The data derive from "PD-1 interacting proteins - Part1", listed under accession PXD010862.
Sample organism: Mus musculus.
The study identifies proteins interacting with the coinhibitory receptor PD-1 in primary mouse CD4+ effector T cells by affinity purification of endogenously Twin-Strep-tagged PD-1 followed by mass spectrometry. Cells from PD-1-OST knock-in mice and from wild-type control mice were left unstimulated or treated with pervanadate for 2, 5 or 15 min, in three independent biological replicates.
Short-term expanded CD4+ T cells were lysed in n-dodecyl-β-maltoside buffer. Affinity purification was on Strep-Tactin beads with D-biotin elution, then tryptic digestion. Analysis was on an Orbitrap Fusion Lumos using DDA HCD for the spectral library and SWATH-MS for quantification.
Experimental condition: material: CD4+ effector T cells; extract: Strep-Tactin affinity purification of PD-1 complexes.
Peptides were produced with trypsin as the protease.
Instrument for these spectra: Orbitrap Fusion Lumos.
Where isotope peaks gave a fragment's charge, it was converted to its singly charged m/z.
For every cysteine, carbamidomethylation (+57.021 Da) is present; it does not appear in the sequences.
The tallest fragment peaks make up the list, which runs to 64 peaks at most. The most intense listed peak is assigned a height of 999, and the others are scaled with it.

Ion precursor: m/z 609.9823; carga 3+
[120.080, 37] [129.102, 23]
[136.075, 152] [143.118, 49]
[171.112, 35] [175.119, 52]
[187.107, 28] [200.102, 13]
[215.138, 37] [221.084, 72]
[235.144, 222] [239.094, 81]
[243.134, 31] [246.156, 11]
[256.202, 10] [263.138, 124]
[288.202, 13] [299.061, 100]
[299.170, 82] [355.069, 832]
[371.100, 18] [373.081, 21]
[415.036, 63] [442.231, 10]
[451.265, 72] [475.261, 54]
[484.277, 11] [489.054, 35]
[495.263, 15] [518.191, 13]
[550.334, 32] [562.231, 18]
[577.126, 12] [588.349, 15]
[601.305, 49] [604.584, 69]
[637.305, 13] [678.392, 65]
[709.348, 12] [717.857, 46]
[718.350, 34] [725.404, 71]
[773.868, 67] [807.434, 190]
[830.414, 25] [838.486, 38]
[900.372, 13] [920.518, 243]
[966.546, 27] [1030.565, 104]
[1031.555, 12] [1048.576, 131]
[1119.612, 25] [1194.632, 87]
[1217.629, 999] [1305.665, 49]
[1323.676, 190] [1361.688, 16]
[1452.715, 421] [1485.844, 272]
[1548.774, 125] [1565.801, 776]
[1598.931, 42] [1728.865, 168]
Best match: VYLEENNGALHISNVR
Est. probability: 99%
PTMs: none
Molecular formula: C79H126N24O26
Calculated monoisotopic mass: 1826.9275 Da
Precursor error: -1.3 ppm
Share of listed intensity explained: 40%
Source protein: CD48 antigen (Cd48, P18181)
Position in protein: 84-99
Species: Mus musculus
Assigned peaks:
m/z 136.08: Y immonium
m/z 175.12: y(1)
m/z 235.14: a(2)
m/z 263.14: b(2)
m/z 451.27: internal LHIS
m/z 475.26: y(4)
m/z 588.35: y(5)
m/z 717.86: y(13)-H2O++
m/z 718.35: y(13)-NH3++
m/z 725.40: y(6)
m/z 838.49: y(7)
m/z 966.55: y(9)
m/z 1194.63: y(11)
m/z 1305.67: y(12)-H2O
m/z 1323.68: y(12)
m/z 1452.72: y(13)
m/z 1548.77: y(14)-NH3
m/z 1565.80: y(14)
m/z 1728.87: y(15)